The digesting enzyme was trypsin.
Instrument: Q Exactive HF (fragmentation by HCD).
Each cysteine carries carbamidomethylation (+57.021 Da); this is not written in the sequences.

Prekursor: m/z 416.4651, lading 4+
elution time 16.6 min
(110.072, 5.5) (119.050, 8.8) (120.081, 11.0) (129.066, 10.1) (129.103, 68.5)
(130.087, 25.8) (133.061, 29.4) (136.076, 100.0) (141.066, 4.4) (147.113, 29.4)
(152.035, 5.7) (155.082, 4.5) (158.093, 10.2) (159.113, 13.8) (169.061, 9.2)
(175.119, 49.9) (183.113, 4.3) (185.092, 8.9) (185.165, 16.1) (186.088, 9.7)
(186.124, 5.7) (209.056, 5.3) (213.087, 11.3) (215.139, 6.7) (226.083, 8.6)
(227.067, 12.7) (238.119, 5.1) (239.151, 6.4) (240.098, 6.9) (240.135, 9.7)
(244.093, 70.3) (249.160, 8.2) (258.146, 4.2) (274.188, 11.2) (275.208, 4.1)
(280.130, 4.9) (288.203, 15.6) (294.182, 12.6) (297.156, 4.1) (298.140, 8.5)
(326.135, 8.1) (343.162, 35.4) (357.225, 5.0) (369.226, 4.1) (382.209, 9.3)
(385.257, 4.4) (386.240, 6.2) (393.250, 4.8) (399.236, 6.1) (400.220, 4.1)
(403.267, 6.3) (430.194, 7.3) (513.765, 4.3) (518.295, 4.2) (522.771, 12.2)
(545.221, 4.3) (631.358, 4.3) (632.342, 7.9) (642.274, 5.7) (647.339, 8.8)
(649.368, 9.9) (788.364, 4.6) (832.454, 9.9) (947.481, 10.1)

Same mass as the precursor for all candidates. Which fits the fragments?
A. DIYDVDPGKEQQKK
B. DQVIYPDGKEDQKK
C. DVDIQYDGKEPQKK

B

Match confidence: confident, 99%
What each peak is:
y1-H2O: 129.10
y1-NH3: 130.09
imm(Y): 136.08
y1: 147.11
internal-PD-CO: 185.09
internal-GK: 186.12
internal-PD: 213.09
b2-H2O: 226.08
b2-NH3: 227.07
internal-KE-H2O: 240.14
b2: 244.09
internal-KE: 258.15
y2: 275.21
b3-NH3: 326.14
b3: 343.16
y3-H2O: 385.26
y3-NH3: 386.24
y3: 403.27
internal-DGKE: 430.19
y9-H2O++: 513.77
y4: 518.30
y9++: 522.77
internal-PDGKED: 642.27
y5: 647.34
y7: 832.45
y8: 947.48